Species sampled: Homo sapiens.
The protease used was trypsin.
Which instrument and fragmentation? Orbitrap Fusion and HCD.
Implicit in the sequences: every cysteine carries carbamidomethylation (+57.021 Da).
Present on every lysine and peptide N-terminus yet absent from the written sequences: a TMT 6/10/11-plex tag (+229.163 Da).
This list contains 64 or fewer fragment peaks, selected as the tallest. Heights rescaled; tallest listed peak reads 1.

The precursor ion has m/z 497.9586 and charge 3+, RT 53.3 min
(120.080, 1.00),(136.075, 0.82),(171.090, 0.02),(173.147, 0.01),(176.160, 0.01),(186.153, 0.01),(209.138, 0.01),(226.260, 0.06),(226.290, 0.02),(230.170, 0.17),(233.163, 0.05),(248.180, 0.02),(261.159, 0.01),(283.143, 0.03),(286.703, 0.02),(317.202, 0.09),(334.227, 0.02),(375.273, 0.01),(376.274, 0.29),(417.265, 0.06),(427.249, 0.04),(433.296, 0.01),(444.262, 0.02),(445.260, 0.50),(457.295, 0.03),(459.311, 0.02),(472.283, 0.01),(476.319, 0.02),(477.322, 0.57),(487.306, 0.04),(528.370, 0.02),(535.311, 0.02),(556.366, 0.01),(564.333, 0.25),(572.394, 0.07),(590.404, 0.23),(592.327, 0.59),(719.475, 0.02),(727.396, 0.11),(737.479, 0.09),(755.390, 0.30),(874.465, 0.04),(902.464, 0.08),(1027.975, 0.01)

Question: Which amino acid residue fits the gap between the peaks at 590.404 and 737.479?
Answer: A gap of 147.075 fits phenylalanine (F), residue mass 147.068.

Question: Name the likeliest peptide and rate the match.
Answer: SQFYFLTK
Confidence: very high, 99%

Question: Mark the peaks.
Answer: immonium F 120.080; immonium Y 136.075; intact tag 230.170; int(FL-CO) 233.163; int(FL) 261.159; y3-H2O 2+ 286.703; b1 317.202; y1 376.274; a2 417.265; b2-H2O 427.249; b2 445.260; y2-H2O 459.311; y2 477.322; a3 564.333; y3-H2O 572.394; y3 590.404; b3 592.327; a4 727.396; y4 737.479; b4 755.390; a5 874.465; b5 902.464

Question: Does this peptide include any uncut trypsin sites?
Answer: No, none.

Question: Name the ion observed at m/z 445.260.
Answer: The m/z 445.260 peak is b2, meaning the first 2 residues (SQ), charge 1+.